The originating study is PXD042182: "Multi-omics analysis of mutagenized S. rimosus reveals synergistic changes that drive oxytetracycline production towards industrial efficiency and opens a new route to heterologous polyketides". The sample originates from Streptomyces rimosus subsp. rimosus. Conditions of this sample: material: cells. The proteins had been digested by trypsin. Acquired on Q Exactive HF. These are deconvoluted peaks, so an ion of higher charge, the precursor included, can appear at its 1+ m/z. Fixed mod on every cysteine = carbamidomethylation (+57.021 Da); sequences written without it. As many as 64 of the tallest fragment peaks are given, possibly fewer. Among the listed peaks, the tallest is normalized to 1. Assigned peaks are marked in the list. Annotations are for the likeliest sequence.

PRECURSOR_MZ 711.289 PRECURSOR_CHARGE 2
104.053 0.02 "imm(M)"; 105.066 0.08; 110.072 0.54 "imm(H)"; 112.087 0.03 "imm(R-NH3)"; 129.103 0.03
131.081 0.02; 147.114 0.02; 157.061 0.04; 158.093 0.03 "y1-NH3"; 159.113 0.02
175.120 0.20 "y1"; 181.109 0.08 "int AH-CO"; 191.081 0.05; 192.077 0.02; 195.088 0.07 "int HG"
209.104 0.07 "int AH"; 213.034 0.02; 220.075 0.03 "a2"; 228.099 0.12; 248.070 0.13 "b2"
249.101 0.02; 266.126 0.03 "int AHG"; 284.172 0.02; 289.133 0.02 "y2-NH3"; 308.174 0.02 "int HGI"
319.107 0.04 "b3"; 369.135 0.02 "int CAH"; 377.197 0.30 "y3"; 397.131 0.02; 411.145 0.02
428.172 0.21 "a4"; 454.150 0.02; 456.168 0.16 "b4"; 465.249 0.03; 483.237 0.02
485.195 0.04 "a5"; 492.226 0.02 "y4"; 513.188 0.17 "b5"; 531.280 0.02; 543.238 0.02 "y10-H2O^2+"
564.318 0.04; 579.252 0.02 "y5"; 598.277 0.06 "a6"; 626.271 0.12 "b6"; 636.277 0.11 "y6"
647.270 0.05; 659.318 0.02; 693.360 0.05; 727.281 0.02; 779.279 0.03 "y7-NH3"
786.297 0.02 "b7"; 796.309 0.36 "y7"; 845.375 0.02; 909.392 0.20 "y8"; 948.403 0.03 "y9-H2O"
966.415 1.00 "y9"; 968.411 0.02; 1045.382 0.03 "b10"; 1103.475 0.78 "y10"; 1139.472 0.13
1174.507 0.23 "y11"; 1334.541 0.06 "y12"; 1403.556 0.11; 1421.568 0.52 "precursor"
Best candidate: SCAHGICGSDAMR (99%)
Modified residues: only the fixed ones
Chemical formula: C53H88N20O20S3
Monoisotopic mass: 1420.5646 Da
Source protein: Succinate dehydrogenase iron-sulfur subunit (sdhB, A0ABY3YZP7)
Residues: 76-88
Neutral mass: 1420.563 Da
Order not fixed by the main ion series: A11-M12